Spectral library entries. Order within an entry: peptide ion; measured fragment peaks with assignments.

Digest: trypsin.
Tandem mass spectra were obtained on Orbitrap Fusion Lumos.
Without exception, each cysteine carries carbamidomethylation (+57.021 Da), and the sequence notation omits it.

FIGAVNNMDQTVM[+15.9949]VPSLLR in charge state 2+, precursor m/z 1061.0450
120.080 18 imm F
159.091 19
171.112 4 IG internal
175.119 27 y1
215.139 6
219.148 5
228.134 10 GAV internal
229.092 5 NN internal
233.164 33 a2
242.150 5 IGA internal
247.143 7
261.159 11 b2
288.203 5 y2
290.082 4
298.176 5 PSL internal
316.128 7
318.180 43 b3
361.223 8 a4
375.204 6
389.216 13 b4
401.285 4 y3
403.164 5
411.201 6
429.212 4
443.266 5
476.163 8
568.348 7 y5-NH3
585.371 100 y5
684.442 20 y6
692.303 4
767.473 24 y7-CH4SO
791.372 10
831.475 25 y7
866.546 17 y8-CH4SO
930.543 8 y8
931.567 4
967.594 18 y9-CH4SO
1031.595 17 y9
1047.474 13
1078.630 8
1091.470 15
1095.654 29 y10-CH4SO
1118.516 12
1142.645 6
1159.641 8 y10
1160.659 4
1192.530 38
1210.684 19 y11-CH4SO
1211.673 17
1274.676 10 y11
1276.695 5
1291.595 22
1341.733 13
1342.718 9
1404.702 13
1406.725 9
1455.740 5
1456.771 8
1553.769 5
1564.732 7
1569.784 31
1571.782 6
1634.819 5
1668.887 4
ID confidence: 99%

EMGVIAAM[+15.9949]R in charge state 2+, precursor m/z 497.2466
102.055 4 a1
104.053 3 imm M
110.071 8
119.081 8
129.066 3
129.102 43 GV-CO internal
130.086 5
133.043 10
136.075 3
147.113 8
157.060 3
157.097 7 GV internal
167.081 25
175.119 9 y1
185.092 38
189.069 3 MG internal
215.084 4
217.065 5
220.075 7
233.095 44 a2
243.079 25 b2-H2O
246.180 4
248.070 4
261.087 13 b2
272.106 6
288.136 3 MGV internal
289.160 4 y5²⁺
300.100 12 b3-H2O
312.167 3
318.111 17 b3
322.153 5 y2
329.192 12 y3-CH4SO
345.158 3
353.165 4
371.174 47
373.206 3
376.164 4 y3-NH3
383.203 3
389.185 4 a4
393.191 19 y3
399.169 22 b4-H2O
400.229 57 y4-CH4SO
417.180 4 b4
441.216 3
464.227 71 y4
486.291 6
488.248 3
513.314 100 y5-CH4SO
538.261 3
577.311 94 y5
590.332 13
612.382 9 y6-CH4SO
637.335 6
642.379 4
669.403 79 y7-CH4SO
676.380 8 y6
689.399 3
730.443 4
731.447 13
733.400 45 y7
746.422 17
833.450 10
893.460 5
894.449 4
ID confidence: 99%

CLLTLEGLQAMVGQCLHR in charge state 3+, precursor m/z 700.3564
101.071 5 imm Q
102.054 2 imm E
104.052 4 imm M
110.071 4 imm H
133.043 8 a1
142.858 2
147.112 2
148.157 3
155.117 7
161.037 5
172.108 4
175.090 2
175.119 13 y1
183.113 6
187.143 11 LT-CO internal
197.127 4 LT-H2O internal
197.234 3
199.144 3
201.123 6
203.120 3
206.033 2
215.138 11 LT internal
229.099 6
246.126 100 a2
274.121 41 b2
299.171 6 GLQ internal
300.156 6 LEG internal
310.213 5 LLT-H2O internal
312.177 8 y2
325.190 3
328.223 3 LLT internal
344.183 3 TLE internal
346.769 3
356.190 3
370.210 4 GLQA internal
383.192 8
387.205 18 b3
425.264 3 y3
470.240 7 b4-H2O
488.250 5 b4
496.273 7
569.279 9
583.306 4
585.291 9 y4
595.258 5
713.347 10 y5
749.865 7 y13²⁺
750.357 6
753.355 5 y6-NH3
769.385 4 b7-H2O
770.370 85 y6
787.400 4 b7
806.411 8 y14²⁺
813.432 4
869.438 43 y7
913.475 4 y16²⁺
913.965 6
1000.482 47 y8
1071.519 58 y9
1182.551 8 y10-NH3
1199.575 35 y10
1369.685 7 y12
1369.696 11
1712.848 12 y15
ID confidence: 99%